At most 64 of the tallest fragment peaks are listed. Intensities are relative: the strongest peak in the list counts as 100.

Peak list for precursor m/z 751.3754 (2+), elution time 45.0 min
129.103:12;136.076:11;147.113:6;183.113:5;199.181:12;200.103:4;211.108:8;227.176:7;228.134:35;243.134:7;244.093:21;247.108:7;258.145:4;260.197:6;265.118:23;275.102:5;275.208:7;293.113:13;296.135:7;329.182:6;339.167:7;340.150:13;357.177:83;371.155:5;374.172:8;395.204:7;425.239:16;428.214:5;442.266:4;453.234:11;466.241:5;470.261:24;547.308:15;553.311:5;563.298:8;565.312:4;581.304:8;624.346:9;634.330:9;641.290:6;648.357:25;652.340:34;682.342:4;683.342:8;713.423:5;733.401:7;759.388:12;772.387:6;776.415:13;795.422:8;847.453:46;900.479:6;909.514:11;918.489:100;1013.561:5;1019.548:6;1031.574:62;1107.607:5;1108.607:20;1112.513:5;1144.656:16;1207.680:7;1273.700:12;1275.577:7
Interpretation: IIYSAEVYDAETK
Estimated confidence: very likely, 90%
Alternative assignments: none
Theoretical neutral mass: 1500.7348 Da | Matched intensity: 8% | Backbone bonds with an ion: 4 of 12 | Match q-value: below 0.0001 | Protein: Permease, YjgP/YjgQ family (FUT82_02960, A0A0B7GWF7)
Peak annotations:
776.415  b7
199.181  a2
129.103  y1-H2O
136.076  imm Y
227.176  b2
1275.577  y11
147.113  y1
1112.513  y10
Looks chimeric with: INELIAAQTGTEIK, charge 2, m/z 750.92; its peaks: b2 228.134, y2 260.197, b3 357.177, b4 470.261, y5 547.308, y6 648.357, y8 847.453, y9 918.489, y10 1031.574, y11 1144.656, y12 1273.700

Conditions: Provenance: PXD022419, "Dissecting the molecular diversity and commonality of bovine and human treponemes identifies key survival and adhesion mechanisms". Enzyme: trypsin. Which instrument? Q Exactive.